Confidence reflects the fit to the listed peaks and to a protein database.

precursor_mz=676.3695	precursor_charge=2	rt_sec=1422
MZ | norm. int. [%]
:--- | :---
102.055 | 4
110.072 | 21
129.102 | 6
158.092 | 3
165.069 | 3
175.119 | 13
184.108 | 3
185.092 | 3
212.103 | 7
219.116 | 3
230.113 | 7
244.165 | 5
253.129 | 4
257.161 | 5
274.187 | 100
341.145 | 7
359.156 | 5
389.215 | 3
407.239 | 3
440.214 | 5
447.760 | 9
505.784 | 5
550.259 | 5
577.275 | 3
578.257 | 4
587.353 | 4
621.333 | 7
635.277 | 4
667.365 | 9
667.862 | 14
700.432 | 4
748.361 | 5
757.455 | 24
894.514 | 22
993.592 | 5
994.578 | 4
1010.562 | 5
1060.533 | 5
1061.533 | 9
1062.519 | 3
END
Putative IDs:
1. QTEVHGLVVDVR 0.99
Calculated monoisotopic mass: 1350.7256 Da
Precursor mass error: -0.8 ppm
Bonds covered: 9 of 11
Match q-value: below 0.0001
Explained peaks:
102.055 → imm(E)
110.072 → imm(H)
158.092 → y1-NH3
175.119 → y1
212.103 → b2-H2O
230.113 → b2
257.161 → y2-NH3
274.187 → y2
341.145 → b3-H2O
359.156 → b3
389.215 → y3
407.239 → int. VHGL
440.214 → b4-H2O
447.760 → y8++
577.275 → b5-H2O
578.257 → b5-NH3
587.353 → y5
635.277 → b6-NH3
667.365 → parent-H2O++
667.862 → parent-NH3++
700.432 → y6
748.361 → b7-NH3
757.455 → y7
894.514 → y8
993.592 → y9
1060.533 → b10-H2O
1061.533 → b10-NH3

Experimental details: The proteins were cleaved with trypsin. Spectra were acquired on Q Exactive.